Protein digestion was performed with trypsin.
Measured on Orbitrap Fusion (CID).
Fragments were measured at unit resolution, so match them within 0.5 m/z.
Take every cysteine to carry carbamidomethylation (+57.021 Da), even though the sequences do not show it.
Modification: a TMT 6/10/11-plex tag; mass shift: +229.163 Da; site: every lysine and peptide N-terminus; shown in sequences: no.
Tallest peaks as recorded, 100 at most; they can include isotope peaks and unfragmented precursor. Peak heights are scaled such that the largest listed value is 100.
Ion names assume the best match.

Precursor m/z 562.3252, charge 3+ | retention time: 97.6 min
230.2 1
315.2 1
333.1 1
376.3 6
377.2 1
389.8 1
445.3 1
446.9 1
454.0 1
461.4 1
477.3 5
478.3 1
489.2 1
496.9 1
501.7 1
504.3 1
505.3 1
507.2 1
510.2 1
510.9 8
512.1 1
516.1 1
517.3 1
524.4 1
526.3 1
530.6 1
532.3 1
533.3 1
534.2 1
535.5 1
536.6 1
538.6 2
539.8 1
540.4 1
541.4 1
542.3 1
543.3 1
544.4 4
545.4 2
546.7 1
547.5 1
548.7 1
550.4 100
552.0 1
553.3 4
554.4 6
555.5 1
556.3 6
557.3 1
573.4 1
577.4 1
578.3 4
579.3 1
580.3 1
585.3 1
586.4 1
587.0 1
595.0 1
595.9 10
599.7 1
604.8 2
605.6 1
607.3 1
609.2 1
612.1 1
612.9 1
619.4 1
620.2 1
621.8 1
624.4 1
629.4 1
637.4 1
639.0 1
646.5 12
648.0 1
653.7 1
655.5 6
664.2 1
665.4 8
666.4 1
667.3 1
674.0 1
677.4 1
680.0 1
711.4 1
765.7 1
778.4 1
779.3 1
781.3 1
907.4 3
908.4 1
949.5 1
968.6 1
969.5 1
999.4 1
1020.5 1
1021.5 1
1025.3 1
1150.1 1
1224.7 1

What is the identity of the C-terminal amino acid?
Lysine [K].

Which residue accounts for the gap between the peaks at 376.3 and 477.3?
The residue mass of threonine (T) is 101.0, which matches the gap of 101.0.

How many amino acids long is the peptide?
Its length is 11 residues.

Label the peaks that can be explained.
376.3 y1 | 477.3 y2 | 578.3 y3 | 665.4 y4 | 907.4 b6 | 510.9 b7^2 | 554.4 b8^2 | 604.8 b9^2 | 655.5 b10^2 | 595.9 b9-H2O^2 | 646.5 b10-H2O^2 | 556.3 parent-H2O^3 | 377.2 y1 M+1 | 478.3 y2 M+1 | 579.3 y3 M+1 | 666.4 y4 M+1 | 908.4 b6 M+1

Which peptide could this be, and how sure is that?
ISFDSQISTTK
Estimated confidence: secure, 99%
Could also be: n/a

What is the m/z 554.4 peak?
The identity of the m/z 554.4 peak is b8^2: the first 8 residues (ISFDSQIS), charge 2+.

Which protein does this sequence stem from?
Laminin subunit alpha-5 (LAMA5, O15230), residues 2954 to 2964.

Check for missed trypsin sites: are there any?
Missed cleavages: none.

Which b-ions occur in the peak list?
b6, b7, b8, b9 and b10.